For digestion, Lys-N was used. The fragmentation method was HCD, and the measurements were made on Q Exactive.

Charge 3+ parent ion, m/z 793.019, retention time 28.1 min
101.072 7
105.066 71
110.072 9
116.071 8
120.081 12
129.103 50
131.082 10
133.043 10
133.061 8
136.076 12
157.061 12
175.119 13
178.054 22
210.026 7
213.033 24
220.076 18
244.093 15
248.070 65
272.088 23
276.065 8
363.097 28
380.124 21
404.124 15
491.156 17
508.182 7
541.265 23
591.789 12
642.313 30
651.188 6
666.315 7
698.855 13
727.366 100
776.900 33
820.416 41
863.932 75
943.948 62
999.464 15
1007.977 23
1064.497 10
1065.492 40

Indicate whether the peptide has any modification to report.
Yes, the peptide has carbamidomethylation on C2, carbamidomethylation on C5 and carbamidomethylation on C20.

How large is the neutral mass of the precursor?
Using (m/z − 1.00728) × 3, the mass is 2376.035 Da.

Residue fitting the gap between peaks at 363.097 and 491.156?
Measured gap 128.059 versus residue mass 128.059: a match to glutamine (Q).

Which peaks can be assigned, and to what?
175.12 y(1)
541.27 y(9)²⁺
591.79 y(10)²⁺
642.31 y(11)²⁺
698.86 y(12)²⁺
727.37 y(13)²⁺
776.90 y(14)²⁺
820.42 y(15)²⁺
863.93 y(16)²⁺
943.95 y(17)²⁺
1007.98 y(18)²⁺
1065.49 y(19)²⁺
248.07 b(2)
363.10 b(3)
491.16 b(4)
651.19 b(5)
1064.50 y(9)-NH3
999.46 y(18)-NH3²⁺
220.08 a(2)
244.09 internal-DQ
276.07 internal-C[+57.0215]D
404.12 internal-C[+57.0215]DQ
101.07 imm. Q
133.04 imm. C(cam)
136.08 imm. Y

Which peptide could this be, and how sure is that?
SC[+57.0215]DQC[+57.0215]SSVGITTPTATGRYC[+57.0215]R
Estimated confidence: high